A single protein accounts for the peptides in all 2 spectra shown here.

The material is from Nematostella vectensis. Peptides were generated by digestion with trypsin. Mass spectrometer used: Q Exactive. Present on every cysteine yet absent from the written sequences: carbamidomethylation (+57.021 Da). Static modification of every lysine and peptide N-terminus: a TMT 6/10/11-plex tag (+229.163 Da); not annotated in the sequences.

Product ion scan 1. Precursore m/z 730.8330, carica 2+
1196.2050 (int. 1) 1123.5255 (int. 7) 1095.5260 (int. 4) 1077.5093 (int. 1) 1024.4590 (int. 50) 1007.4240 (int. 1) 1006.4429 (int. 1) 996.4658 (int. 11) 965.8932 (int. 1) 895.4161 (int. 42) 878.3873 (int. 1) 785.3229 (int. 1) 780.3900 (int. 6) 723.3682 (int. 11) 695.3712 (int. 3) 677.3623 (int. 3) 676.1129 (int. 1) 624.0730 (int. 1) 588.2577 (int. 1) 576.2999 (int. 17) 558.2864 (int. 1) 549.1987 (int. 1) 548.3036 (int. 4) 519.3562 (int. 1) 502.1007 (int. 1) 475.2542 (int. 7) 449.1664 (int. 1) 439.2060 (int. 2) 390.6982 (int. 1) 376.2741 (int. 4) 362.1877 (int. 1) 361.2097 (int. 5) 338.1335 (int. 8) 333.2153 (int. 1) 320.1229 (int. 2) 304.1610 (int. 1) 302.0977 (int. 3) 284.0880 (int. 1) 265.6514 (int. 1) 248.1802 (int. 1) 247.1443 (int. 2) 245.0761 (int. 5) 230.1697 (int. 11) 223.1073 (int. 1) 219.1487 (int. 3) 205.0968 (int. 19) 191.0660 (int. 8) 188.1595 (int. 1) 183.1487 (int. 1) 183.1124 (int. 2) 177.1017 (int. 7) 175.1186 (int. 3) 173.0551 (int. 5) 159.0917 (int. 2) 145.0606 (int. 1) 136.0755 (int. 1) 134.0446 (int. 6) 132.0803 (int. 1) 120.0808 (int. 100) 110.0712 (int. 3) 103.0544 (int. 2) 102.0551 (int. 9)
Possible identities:
  MNTFGDEVFGD	0.99
Ion assignments: 120.0808 = Imm-F; 1024.4590 = b7+; 895.4161 = b6+; 205.0968 = internal FG; 576.2999 = b3+; 230.1697 = cleaved tag; 996.4658 = a7+; 723.3682 = b4+; 102.0551 = Imm-E; 191.0660 = y2+; 338.1335 = y3+; 475.2542 = b2+; 177.1017 = internal FG-CO; 1123.5255 = b8+; 780.3900 = b5+; 134.0446 = y1+; 173.0551 = y2-H2O+; 361.2097 = b1+; 245.0761 = internal DE; 1095.5260 = a8+; 548.3036 = a3+; 695.3712 = a4+; 219.1487 = internal VF-CO; 302.0977 = internal GDE; 247.1443 = internal VF; 320.1229 = y3-H2O+; 878.3873 = b6-NH3+; 1007.4240 = b7-NH3+; 284.0880 = internal GDE-H2O; 558.2864 = b3-H2O+; 1006.4429 = b7-H2O+; 449.1664 = internal FGDE; 333.2153 = a1+

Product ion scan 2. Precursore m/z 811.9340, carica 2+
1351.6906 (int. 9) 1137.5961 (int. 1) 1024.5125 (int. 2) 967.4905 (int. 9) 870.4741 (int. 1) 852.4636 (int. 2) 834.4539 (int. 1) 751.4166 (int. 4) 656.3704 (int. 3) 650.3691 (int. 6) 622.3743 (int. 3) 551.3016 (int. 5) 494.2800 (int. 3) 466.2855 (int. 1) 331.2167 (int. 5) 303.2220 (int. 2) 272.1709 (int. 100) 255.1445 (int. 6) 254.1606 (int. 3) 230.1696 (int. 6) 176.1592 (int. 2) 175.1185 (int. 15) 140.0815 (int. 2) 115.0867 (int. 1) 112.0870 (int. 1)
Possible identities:
  TYGVTTN[+0.9840]GIVDPR	0.99
Ion assignments: 272.1709 = y2+; 175.1185 = y1+; 1351.6906 = b11+; 967.4905 = b7+; 650.3691 = b4+; 255.1445 = y2-NH3+; 230.1696 = cleaved tag; 551.3016 = b3+; 331.2167 = b1+; 751.4166 = b5+; 622.3743 = a4+; 494.2800 = b2+; 254.1606 = y2-H2O+; 656.3704 = y6+; 852.4636 = b6+; 1024.5125 = b8+; 303.2220 = a1+; 1137.5961 = b9+; 112.0870 = Imm-R-NH3; 466.2855 = a2+; 834.4539 = b6-H2O+

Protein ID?
Laminin subunit gamma-1 (NEMVEDRAFT_v1g119462, A7SIF3).